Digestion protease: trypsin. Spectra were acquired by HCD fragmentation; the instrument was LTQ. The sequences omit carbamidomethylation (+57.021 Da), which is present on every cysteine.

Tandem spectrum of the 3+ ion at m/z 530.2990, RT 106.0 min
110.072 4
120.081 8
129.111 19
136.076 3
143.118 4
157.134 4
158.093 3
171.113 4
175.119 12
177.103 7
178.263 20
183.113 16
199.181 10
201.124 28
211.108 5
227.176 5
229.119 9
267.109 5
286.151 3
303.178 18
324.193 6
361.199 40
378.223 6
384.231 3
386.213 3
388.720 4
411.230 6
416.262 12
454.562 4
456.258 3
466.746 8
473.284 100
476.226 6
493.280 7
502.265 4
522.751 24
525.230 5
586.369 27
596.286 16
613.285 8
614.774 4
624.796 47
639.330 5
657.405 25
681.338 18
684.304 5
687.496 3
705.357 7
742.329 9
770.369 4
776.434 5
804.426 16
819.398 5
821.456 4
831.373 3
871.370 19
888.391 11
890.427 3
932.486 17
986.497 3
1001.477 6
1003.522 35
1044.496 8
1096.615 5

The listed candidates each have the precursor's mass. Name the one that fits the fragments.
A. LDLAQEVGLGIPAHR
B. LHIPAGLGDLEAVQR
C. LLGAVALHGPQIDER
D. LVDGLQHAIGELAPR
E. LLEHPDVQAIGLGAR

Candidate E. Matches (b and y ions) = 2 for A, 3 for B, 3 for C, 2 for D and 15 for E.

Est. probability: 99%
Explained peaks: H immonium 110.072, internal IG-CO 143.118, y1-NH3 158.093, internal IG 171.113, y1 175.119, a2 199.181, b2 227.176, internal EH 267.109, y3-NH3 286.151, y3 303.178, y4 416.262, y5-NH3 456.258, b8^2 466.746, y5 473.284, b4 493.280, b9^2 502.265, y6 586.369, y7 657.405, b6 705.357, a7 776.434, b7 804.426, b8 932.486, b9-NH3 986.497, b9 1003.522, y11 1096.615